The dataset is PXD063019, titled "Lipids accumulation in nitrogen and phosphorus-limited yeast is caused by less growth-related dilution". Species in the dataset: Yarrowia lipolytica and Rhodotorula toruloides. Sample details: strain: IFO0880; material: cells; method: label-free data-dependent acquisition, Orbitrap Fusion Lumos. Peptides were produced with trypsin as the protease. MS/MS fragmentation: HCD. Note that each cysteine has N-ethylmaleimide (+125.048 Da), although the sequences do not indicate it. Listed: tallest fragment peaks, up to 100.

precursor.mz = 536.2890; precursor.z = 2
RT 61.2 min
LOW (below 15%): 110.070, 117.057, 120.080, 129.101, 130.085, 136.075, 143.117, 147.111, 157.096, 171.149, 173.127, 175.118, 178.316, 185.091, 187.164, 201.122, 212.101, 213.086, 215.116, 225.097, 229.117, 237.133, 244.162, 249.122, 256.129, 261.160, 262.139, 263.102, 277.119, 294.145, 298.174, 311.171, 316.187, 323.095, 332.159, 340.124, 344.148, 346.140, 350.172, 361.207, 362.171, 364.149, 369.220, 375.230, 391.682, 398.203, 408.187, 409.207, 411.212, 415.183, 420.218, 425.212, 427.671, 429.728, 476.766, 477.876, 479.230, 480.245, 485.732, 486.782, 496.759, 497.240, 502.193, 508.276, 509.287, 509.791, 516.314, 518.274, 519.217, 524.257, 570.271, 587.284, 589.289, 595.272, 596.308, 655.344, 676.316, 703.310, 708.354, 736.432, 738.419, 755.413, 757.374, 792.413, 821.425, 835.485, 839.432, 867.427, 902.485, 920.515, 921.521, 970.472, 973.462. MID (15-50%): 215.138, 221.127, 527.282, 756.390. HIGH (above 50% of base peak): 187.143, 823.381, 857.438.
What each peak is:
120.080  immonium F
129.101  y(1)-H2O
130.085  y(1)-NH3
147.111  y(1)
187.143  a(2)
215.138  b(2)
262.139  y(2)
298.174  b(3)-H2O
316.187  b(3)
332.159  internal TTF-H2O
350.172  internal TTF
361.207  y(3)
362.171  internal FVD
420.218  y(7)-H2O++
497.240  internal TTFF
508.276  y(4)
527.282  precursor-H2O++
655.344  y(5)
756.390  y(6)
839.432  y(7)-H2O
857.438  y(7)
Putative peptide: TLTTFFVDK (prob. 0.99)
PTMs: none
Formula: C51H78N10O15
Calculated monoisotopic mass: 1070.5648 Da
Matched intensity: 51%
Bond coverage: 7 of 8
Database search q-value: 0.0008
Probable co-eluting peptide: TFDLDAFDK, charge 2, m/z 536.25; its peaks: b(2) 249.122, b(3) 364.149, y(3) 409.207, y(4) 480.245, y(5) 595.272, y(6) 708.354, y(7) 823.381